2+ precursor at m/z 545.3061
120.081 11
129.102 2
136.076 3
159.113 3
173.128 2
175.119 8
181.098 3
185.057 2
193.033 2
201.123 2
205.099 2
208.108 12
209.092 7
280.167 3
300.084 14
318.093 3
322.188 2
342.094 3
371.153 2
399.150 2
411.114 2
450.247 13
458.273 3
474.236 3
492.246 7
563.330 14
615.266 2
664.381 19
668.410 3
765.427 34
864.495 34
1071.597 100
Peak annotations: imm F at 120.081, VT-CO internal at 173.128, y1 at 175.119, VT internal at 201.123, b2-H2O at 208.108, b2-NH3 at 209.092, y2 at 322.188, y3 at 450.247, y4 at 563.330, y5 at 664.381, y6 at 765.427, y7 at 864.495
Putative IDs:
1. QPVTTIQFR | very strong, 99%
PTMs: none
Elemental formula: C49H80N14O14
Theoretical neutral mass: 1088.5978 Da
Explained intensity: 49%
Cleavages seen: 7 of 8
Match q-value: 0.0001
Protein's organism: Trichoplusia ni
Observed mass: 1088.598 Da
Stretches of unproven order: Q1-P2

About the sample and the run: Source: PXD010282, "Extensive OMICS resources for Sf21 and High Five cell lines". Organisms in this study: Spodoptera frugiperda and Trichoplusia ni. Sample conditions: strain: High Five; material: cells; extract: tryptic peptides, high pH reversed-phase prefractionated; method: MaxQuant Andromeda peak list, HCD FTMS. Protease used: trypsin. These are deconvoluted peaks, so an ion of higher charge, the precursor included, can appear at its 1+ m/z.